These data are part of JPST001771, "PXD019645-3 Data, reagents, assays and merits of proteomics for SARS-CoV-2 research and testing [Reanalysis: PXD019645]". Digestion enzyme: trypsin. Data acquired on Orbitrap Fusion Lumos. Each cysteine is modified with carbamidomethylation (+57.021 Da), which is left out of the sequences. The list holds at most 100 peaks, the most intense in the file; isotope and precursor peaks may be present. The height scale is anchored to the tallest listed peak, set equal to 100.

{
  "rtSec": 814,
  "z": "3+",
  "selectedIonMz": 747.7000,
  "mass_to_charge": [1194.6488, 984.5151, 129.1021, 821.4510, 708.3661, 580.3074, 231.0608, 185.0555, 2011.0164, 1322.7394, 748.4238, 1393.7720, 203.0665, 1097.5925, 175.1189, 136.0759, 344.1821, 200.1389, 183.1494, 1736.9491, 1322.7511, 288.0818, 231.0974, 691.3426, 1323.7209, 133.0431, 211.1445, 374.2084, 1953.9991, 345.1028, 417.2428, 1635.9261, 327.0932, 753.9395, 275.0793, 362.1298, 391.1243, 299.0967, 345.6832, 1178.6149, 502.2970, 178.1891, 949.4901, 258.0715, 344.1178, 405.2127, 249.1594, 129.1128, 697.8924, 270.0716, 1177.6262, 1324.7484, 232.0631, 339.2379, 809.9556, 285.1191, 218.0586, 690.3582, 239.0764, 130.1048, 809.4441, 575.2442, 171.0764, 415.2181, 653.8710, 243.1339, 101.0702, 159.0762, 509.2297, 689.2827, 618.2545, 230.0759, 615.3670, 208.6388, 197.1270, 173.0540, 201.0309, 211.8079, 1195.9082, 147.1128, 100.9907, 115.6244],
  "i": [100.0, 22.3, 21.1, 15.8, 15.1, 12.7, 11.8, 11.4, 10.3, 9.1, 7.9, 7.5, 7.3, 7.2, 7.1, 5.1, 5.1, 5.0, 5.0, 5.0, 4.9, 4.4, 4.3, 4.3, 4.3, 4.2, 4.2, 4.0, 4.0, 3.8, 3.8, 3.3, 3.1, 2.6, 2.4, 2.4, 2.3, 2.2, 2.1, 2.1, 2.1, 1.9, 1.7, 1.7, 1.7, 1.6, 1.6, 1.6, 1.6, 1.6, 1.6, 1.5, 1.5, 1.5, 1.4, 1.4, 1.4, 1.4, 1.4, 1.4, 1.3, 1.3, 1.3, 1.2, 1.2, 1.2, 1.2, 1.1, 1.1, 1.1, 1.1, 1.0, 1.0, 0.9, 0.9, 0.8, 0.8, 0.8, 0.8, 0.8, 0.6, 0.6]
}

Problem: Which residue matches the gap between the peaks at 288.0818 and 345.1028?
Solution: The gap amounts to 57.0210; the matching residue is glycine (G) at residue mass 57.0215.

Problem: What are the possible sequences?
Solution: DDGGCTELAKPLYLQYLER, 99%

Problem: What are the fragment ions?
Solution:
101.0702 → imm. Q
129.1128 → imm. R
133.0431 → imm. C(cam)
136.0759 → imm. Y
173.0540 → internal DG
175.1189 → y1
183.1494 → internal PL-CO
200.1389 → internal AK
203.0665 → a2
211.1445 → internal PL
218.0586 → internal GC
230.0759 → internal DGG
231.0608 → b2
231.0974 → internal TE
232.0631 → b2 M+1
243.1339 → internal EL
270.0716 → b3-H2O
275.0793 → internal GGC
288.0818 → b3
327.0932 → b4-H2O
339.2379 → internal KPL
344.1821 → internal TEL
345.1028 → b4
345.6832 → y5-H2O²⁺
374.2084 → internal PLY
391.1243 → internal CTE
405.2127 → internal YLQ
415.2181 → internal TELA
417.2428 → y3
580.3074 → y4
690.3582 → y5-H2O
691.3426 → y5-NH3
708.3661 → y5
753.9395 → y12²⁺
809.4441 → y13-H2O²⁺
809.9556 → y13-NH3²⁺
821.4510 → y6
984.5151 → y7
1097.5925 → y8
1177.6262 → y9-NH3
1194.6488 → y9
1322.7511 → y10
1393.7720 → y11
1635.9261 → y13
1736.9491 → y14
1953.9991 → y16
2011.0164 → y17

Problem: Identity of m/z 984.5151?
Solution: The peak at m/z 984.5151 belongs to y7, i.e. the last 7 residues (YLQYLER), charge 1+.

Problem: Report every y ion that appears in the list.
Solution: y1, y3, y4, y5, y6, y7, y8, y9, y10, y11, y12, y13, y14, y16 and y17.

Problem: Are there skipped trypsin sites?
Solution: Zero missed sites.

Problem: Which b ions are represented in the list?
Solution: b2, b3 and b4.